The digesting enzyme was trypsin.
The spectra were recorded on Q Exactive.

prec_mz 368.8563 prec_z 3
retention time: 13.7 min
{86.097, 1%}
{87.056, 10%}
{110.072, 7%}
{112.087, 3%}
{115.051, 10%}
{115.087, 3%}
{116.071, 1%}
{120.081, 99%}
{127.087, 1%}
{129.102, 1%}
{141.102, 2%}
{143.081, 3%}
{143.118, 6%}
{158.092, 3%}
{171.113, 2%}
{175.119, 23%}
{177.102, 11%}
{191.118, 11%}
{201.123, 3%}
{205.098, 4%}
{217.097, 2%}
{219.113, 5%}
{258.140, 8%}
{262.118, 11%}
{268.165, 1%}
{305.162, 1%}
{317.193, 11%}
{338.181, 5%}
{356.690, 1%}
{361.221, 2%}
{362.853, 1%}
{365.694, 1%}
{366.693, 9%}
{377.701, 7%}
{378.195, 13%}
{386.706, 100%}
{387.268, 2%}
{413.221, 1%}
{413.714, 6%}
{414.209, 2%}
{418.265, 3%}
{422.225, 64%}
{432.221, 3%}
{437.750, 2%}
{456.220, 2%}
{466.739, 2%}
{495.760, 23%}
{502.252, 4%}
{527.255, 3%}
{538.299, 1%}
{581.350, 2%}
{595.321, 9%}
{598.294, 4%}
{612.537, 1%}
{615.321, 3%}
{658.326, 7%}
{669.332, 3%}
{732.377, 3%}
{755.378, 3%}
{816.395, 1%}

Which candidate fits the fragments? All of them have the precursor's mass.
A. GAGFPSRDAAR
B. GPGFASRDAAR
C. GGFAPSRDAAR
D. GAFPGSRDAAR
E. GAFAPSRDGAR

Candidate C, GGFAPSRDAAR. Matches among the b and y ions: 5 for A, 4 for B, 9 for C, 6 for D and 1 for E.

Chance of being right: 0.99
Peaks accounted for:
| m/z | ion |
|---|---|
| 87.056 | a2+ |
| 112.087 | imm. R-NH3 |
| 115.051 | b2+ |
| 115.087 | AA-CO internal |
| 120.081 | imm. F |
| 143.081 | AA internal |
| 158.092 | y1-NH3+ |
| 175.119 | y1+ |
| 177.102 | GF-CO internal |
| 191.118 | FA-CO internal |
| 205.098 | GF internal |
| 219.113 | FA internal |
| 262.118 | b3+ |
| 317.193 | y3+ |
| 338.181 | y6++ |
| 362.853 | p-H2O+++ |
| 377.701 | y7-H2O++ |
| 378.195 | y7-NH3++ |
| 386.706 | y7++ |
| 413.221 | y8-H2O++ |
| 413.714 | y8-NH3++ |
| 414.209 | y4-H2O+ |
| 422.225 | y8++ |
| 432.221 | y4+ |
| 456.220 | PSRD internal |
| 495.760 | y9++ |
| 527.255 | PSRDA internal |
| 598.294 | PSRDAA internal |
| 658.326 | y6-NH3+ |
| 755.378 | y7-NH3+ |